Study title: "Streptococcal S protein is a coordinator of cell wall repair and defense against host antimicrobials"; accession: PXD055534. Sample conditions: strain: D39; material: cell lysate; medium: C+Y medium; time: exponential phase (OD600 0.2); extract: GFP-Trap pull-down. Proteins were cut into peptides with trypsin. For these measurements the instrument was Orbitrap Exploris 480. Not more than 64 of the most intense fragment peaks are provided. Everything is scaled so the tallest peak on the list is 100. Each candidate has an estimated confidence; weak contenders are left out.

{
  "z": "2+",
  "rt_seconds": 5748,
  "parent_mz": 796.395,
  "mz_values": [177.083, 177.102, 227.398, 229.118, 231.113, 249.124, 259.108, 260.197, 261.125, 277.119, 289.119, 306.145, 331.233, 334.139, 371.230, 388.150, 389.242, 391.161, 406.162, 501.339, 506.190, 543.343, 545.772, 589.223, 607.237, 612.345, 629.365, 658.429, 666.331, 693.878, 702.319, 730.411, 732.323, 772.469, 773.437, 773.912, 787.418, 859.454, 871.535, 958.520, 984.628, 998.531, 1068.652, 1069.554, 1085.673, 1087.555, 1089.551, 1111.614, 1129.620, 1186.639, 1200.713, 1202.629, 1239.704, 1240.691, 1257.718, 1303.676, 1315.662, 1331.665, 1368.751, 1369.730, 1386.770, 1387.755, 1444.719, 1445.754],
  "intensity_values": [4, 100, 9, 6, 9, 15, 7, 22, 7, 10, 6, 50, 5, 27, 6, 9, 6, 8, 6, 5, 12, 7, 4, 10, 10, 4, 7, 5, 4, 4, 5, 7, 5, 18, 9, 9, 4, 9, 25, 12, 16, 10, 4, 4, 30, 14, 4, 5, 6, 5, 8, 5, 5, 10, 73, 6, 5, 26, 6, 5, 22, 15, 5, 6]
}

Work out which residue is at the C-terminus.
The residue is lysine (K).

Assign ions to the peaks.
331.233 [y3], 501.339 [y5], 730.411 [y7], 859.454 [y8], 958.520 [y9], 1087.555 [y10], 1186.639 [y11], 1315.662 [y12], 277.119 [b2], 406.162 [b3], 1069.554 [y10-H2O], 1444.719 [y13-H2O], 259.108 [b2-H2O], 388.150 [b3-H2O], 249.124 [a2]

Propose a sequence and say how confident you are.
EFEVEVENDGIIAK (0.98)

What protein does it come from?
Pyruvate kinase (pyk, A0A0H2ZQE0), residues 169 to 182.

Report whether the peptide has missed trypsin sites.
No missed sites.

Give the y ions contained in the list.
y3, y5, y7, y8, y9, y10, y11 and y12.